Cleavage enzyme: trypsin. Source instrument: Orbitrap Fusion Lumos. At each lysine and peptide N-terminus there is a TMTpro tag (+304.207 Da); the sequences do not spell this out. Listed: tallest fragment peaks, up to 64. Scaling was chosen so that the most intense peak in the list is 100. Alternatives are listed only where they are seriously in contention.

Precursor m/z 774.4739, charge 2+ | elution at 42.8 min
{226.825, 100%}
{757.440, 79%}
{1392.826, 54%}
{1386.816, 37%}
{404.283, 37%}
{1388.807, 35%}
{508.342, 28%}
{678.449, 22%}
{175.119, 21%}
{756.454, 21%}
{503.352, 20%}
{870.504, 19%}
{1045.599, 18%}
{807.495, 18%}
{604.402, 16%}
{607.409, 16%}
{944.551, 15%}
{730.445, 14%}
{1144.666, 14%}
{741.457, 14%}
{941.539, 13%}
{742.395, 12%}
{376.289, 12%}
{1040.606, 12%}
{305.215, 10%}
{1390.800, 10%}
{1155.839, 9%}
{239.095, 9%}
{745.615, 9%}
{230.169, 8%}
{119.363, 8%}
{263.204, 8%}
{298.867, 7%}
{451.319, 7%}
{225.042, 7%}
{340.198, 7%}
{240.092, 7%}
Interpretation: VVTHEAVGK [99%]
Modifications: only the fixed ones; Mass error: +0.3 ppm; Intensity explained: 38%; Backbone bonds with an ion: 8 of 8; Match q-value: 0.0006; Measured neutral mass: 1546.933 Da
Annotated peaks:
* 305.215 = intact tag
* 376.289 = a1
* 404.283 = b1
* 451.319 = y1
* 503.352 = b2
* 508.342 = y2
* 604.402 = b3
* 607.409 = y3
* 678.449 = y4
* 741.457 = b4
* 807.495 = y5
* 870.504 = b5
* 941.539 = b6
* 944.551 = y6
* 1040.606 = b7
* 1045.599 = y7
* 1144.666 = y8